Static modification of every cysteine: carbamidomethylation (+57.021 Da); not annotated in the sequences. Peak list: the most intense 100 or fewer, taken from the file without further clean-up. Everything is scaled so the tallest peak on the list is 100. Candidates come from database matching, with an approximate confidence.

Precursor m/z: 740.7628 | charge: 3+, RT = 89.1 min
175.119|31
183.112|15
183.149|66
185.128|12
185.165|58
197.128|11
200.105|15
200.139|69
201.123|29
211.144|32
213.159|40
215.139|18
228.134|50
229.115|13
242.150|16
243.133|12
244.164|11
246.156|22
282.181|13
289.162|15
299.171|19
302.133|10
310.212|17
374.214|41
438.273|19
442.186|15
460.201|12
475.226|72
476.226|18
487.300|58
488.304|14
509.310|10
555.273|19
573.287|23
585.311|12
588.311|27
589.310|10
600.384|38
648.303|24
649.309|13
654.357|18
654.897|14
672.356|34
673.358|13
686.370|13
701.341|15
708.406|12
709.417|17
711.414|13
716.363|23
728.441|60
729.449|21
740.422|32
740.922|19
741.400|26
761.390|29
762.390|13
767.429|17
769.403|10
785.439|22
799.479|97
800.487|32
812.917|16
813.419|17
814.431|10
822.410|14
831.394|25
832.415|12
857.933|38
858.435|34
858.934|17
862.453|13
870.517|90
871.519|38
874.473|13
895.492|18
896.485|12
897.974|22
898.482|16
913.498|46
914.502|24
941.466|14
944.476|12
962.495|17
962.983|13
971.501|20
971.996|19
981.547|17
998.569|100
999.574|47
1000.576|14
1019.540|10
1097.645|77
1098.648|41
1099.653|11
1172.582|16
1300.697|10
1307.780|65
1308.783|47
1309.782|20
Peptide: LVSATEALQPIVQAAQLLQAR 0.99
Mass error: +1.3 ppm; Cleavages seen: 14 of 20; Order taken from the database: L1-V2, S3-A7, P10-I11
Peak labels: 175.119 = y1+, 246.156 = y2+, 374.214 = y3+, 487.300 = y4+, 600.384 = y5+, 728.441 = y6+, 799.479 = y7+, 870.517 = y8+, 998.569 = y9+, 1097.645 = y10+, 1307.780 = y12+, 213.159 = b2+, 672.356 = b7+, 785.439 = b8+, 913.498 = b9+, 711.414 = y6-NH3+, 981.547 = y9-NH3+, 282.181 = b3-H2O+, 767.429 = b8-H2O+, 895.492 = b9-H2O+, 185.165 = a2+, 183.149 = int PI-CO, 185.128 = int AL, 200.139 = int VQ-CO, 211.144 = int PI, 228.134 = int VQ, 242.150 = int LQ, 299.171 = int VQA, 302.133 = int ATE, 310.212 = int PIV, 438.273 = int QPIV, 509.310 = int PIVQA, 488.304 = y4+ isotope, 673.358 = b7+ isotope, 729.449 = y6+ isotope, 800.487 = y7+ isotope, 871.519 = y8+ isotope, 914.502 = b9+ isotope, 999.574 = y9+ isotope, 1000.576 = y9+ 2nd isotope, 1098.648 = y10+ isotope, 1099.653 = y10+ 2nd isotope, 1308.783 = y12+ isotope, 1309.782 = y12+ 2nd isotope

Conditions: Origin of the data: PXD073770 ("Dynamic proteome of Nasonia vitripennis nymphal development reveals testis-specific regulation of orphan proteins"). Taxon: Nasonia vitripennis. The enzyme used for digestion was trypsin. Data acquired on Q Exactive HF.